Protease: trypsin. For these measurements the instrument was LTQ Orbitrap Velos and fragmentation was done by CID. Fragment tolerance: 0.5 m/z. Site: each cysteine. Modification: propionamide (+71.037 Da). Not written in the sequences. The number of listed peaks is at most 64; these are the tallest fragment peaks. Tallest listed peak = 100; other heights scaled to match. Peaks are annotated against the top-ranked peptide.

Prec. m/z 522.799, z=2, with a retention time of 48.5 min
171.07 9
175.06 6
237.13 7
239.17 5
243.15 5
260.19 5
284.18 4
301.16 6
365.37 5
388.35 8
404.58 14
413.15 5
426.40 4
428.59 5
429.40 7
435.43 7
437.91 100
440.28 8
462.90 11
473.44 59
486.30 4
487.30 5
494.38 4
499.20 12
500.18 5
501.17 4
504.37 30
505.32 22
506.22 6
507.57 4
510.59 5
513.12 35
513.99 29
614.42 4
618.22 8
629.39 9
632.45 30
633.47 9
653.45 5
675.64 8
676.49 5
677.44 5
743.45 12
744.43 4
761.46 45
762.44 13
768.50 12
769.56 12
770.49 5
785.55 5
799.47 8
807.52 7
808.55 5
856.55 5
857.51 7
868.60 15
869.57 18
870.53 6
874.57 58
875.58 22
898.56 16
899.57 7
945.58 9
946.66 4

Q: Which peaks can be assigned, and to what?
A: 260.19 (y2 +IK), 388.35 (y3 +K), 632.45 (y5 +DE), 761.46 (y6 +E), 874.57 (y7 +L), 437.91 (y7++), 945.58 (y8 +A), 473.44 (y8++), 171.07 (b2 +VA), 284.18 (b3 +L), 413.15 (b4 +E), 785.55 (b7 +DEK), 898.56 (b8 +I), 243.15 (y2-NH3), 614.42 (y5-H2O), 743.45 (y6-H2O), 856.55 (y7-H2O), 857.51 (y7-NH3), 768.50 (b7-NH3), 629.39 (a6), 633.47 (y5 isotope), 762.44 (y6 isotope), 875.58 (y7 isotope), 899.57 (b8 isotope), 946.66 (y8 isotope)

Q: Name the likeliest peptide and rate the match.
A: VALEDEKIK
Estimated confidence: very strong

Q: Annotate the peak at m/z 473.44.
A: Identity of m/z 473.44: y8++ - the last 8 residues (ALEDEKIK), charge 2+.